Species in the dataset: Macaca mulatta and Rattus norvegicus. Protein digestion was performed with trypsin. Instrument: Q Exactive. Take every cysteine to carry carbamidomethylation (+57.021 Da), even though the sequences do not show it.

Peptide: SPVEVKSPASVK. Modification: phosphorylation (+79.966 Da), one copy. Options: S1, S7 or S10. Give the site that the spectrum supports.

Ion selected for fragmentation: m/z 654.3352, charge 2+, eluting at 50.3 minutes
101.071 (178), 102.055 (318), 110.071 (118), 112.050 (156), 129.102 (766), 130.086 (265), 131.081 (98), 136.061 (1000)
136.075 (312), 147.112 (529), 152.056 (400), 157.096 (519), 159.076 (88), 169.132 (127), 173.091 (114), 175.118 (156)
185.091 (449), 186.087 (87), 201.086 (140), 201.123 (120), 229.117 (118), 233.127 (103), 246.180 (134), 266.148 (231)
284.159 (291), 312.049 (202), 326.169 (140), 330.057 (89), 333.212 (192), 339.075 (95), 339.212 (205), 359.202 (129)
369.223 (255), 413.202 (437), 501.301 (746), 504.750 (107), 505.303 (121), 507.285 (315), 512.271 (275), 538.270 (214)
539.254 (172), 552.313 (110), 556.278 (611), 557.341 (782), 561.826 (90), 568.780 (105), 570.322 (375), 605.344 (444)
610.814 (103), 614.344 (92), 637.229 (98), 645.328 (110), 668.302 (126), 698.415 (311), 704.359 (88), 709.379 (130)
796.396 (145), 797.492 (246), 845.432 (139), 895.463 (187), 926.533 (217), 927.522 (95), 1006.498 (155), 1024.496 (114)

Localized to S7: SPVEVKS(ph)PASVK. Checked against y(3) at 333.212 and y(5) at 501.301: S7 fits, no fit for S10. S7, not S1, is consistent with b(2) at 185.091, b(3) at 284.159 and b(4) at 413.202.

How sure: 0.99
Assigned peaks: {"y(1)-H2O": 129.102, "y(5)": 501.301, "y(1)": 147.112, "a(2)": 157.096, "b(2)": 185.091, "p-H3PO4²⁺": 605.344, "b(4)": 413.202, "y(6)-H3PO4": 570.322, "imm(E)": 102.055, "y(7)-H3PO4": 698.415, "b(3)": 284.159, "b(5)": 512.271, "y(1)-NH3": 130.086, "y(8)-H3PO4": 797.492, "b(3)-H2O": 266.148, "y(9)-H3PO4": 926.533, "y(3)": 333.212, "y(8)": 895.463, "y(9)-H2O": 1006.498, "y(7)": 796.396, "internal-PVE": 326.169, "y(2)": 246.180, "b(7)-H3PO4": 709.379, "y(6)": 668.302, "internal-VE-CO": 201.123, "internal-VE": 229.117, "y(9)": 1024.496, "p-H2O²⁺": 645.328, "y(11)²⁺": 610.814, "internal-AS-CO": 131.081, "y(11)-H3PO4²⁺": 561.826, "internal-AS": 159.076}